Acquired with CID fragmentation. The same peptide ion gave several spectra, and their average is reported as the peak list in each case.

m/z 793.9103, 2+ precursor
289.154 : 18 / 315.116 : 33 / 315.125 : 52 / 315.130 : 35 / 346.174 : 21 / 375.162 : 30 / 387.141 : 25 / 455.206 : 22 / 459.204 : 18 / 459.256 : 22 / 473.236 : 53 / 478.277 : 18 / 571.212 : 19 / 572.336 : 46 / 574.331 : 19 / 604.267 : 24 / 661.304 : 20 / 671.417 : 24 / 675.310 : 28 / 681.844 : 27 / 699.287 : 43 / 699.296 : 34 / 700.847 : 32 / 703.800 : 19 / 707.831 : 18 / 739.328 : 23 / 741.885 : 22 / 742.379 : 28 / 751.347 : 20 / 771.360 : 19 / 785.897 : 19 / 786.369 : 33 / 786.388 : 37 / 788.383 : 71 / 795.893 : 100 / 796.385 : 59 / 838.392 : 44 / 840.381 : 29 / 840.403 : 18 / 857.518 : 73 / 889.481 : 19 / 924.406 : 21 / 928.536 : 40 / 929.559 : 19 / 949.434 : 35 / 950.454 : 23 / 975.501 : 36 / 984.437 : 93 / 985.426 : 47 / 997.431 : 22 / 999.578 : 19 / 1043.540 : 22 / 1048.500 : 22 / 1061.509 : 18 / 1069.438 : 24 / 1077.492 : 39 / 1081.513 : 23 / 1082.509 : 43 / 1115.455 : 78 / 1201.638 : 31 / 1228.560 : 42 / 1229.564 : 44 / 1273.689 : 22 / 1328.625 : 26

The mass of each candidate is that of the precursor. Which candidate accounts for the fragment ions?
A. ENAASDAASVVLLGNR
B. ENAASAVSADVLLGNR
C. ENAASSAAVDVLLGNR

Answer: A

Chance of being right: 0.99
Peak identities: y2 = 289.154 | y3 = 346.174 | y4 = 459.256 | y5 = 572.336 | y6 = 671.417 | y8 = 857.518 | y9 = 928.536 | y10 = 999.578 | y12 = 1201.638 | b3 = 315.130 | b11-H2O = 997.431